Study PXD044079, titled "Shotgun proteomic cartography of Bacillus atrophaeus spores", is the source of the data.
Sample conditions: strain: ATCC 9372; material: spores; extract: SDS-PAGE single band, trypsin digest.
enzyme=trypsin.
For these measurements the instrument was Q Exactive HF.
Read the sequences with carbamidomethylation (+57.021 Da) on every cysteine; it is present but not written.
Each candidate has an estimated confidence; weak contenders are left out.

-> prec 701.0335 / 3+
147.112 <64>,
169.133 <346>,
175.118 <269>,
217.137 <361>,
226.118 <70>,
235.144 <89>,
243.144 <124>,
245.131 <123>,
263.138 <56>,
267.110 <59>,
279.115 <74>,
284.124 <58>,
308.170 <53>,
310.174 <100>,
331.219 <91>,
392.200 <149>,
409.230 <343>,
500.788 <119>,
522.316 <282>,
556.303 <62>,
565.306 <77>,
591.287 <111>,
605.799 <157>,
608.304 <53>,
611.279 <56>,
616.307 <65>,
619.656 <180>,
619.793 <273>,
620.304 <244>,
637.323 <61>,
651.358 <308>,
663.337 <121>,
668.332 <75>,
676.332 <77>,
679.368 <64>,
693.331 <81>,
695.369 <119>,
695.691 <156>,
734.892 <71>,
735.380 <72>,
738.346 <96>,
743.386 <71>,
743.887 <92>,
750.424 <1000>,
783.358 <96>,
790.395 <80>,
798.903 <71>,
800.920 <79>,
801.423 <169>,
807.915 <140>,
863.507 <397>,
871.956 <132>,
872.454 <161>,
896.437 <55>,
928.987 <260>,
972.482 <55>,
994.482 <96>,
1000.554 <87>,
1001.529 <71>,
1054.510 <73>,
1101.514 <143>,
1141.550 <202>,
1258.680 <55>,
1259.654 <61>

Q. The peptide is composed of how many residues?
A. It contains 17 residues.

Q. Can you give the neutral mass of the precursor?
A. In daltons, 2100.079, from (m/z − 1.00728) × 3.

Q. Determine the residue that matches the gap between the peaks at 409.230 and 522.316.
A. Subtraction gives 113.086, which matches the residue mass of leucine or isoleucine (L/I) (113.084).

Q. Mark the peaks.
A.
ion	m/z
y1	175.118
y3	409.230
y4	522.316
y5	651.358
y6	750.424
y7	863.507
y8	1000.554
y8++	500.788
y9++	565.306
y11++	679.368
y12++	743.386
y13++	807.915
y14++	871.956
y15++	928.987
y15+++	619.656
y16+++	663.337
b2	245.131
b5	616.307
b8	972.482
b9	1101.514
b10++	619.793
b11++	676.332
b13++	790.395
y3-NH3	392.200
y9-H2O++	556.303
y12-NH3++	734.892
y13-H2O++	798.903
b10-NH3++	611.279
a2	217.137
parent-NH3+++	695.369
int. NK	243.144
int. EH	267.110
y12++ 13C	743.887
y14++ 13C	872.454

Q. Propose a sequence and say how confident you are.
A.
* LMNKEQVEEHIVELPHR 0.99